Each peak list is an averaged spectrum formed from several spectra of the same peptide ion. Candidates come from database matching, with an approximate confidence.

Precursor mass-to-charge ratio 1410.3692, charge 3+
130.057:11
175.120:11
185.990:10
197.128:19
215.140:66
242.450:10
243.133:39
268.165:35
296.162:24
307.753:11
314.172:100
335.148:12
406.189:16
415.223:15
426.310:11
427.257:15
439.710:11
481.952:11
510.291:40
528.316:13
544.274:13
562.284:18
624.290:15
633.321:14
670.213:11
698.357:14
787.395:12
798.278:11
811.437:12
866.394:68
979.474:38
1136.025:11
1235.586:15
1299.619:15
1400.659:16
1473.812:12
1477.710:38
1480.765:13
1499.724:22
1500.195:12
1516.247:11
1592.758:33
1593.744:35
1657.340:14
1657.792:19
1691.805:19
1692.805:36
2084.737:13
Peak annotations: 175.120 y1 +R; 335.148 y2 +C[Carbamidomethyl]; 406.189 y3 +A; 624.290 y5 +AF; 866.394 y8 +GGQ; 979.474 y9 +L; 1235.586 y11 +QQ; 1477.710 y13 +EI; 1592.758 y14 +D; 1691.805 y15 +V; 243.133 b2 +EI; 314.172 b3 +A; 427.257 b4 +I; 528.316 b5 +T; 296.162 b3-H2O; 510.291 b5-H2O; 215.140 a2; 415.223 int VSDI; 1593.744 y14 M+1; 1692.805 y15 M+1
Best hit: EIAITFATAGASVVVSDINADAANHVVDEIQQLGGQAFAC[Carbamidomethyl]R
Chance of being right: 90%
Modifications: carbamidomethylation on C40
Matched intensity: 62%
Bonds covered: 14 of 40
Species: Escherichia coli

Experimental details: Biological source: Escherichia coli. Fragmentation was carried out by HCD.